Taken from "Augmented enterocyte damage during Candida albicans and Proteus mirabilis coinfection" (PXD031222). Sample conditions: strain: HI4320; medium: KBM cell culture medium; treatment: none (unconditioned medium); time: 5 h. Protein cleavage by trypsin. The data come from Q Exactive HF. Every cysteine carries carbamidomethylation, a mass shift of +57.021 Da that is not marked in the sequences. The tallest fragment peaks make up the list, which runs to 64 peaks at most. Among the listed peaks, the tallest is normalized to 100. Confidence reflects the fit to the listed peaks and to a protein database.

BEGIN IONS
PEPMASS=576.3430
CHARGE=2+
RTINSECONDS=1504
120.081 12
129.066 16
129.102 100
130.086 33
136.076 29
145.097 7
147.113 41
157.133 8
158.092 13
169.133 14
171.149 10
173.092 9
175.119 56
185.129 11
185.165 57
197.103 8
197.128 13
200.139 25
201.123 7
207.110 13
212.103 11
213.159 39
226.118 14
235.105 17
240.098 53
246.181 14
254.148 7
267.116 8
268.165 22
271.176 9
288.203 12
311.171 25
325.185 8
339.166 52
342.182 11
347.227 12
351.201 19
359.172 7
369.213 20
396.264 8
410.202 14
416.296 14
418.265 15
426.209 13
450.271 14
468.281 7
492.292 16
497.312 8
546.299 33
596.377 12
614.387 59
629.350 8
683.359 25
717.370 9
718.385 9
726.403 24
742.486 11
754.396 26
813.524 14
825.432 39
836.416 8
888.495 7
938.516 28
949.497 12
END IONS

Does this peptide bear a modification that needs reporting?
Modified: yes (cyclisation to pyroglutamate on the N-terminus).

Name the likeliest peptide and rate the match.
[Gln->pyro-Glu]-QQVAKPVATVK
Estimated probability: 99%

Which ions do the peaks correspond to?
[(129.102, "y1-H2O"), (614.387, "y6"), (240.098, "b2"), (339.166, "b3"), (147.113, "y1"), (130.086, "y1-NH3"), (311.171, "a3"), (268.165, "int PVA"), (369.213, "int PVAT"), (418.265, "y4"), (813.524, "y8"), (410.202, "b4"), (246.181, "y2"), (596.377, "y6-H2O"), (347.227, "y3"), (212.103, "a2"), (742.486, "y7"), (468.281, "int PVATV"), (888.495, "b9-H2O")]

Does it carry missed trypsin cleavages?
No, none.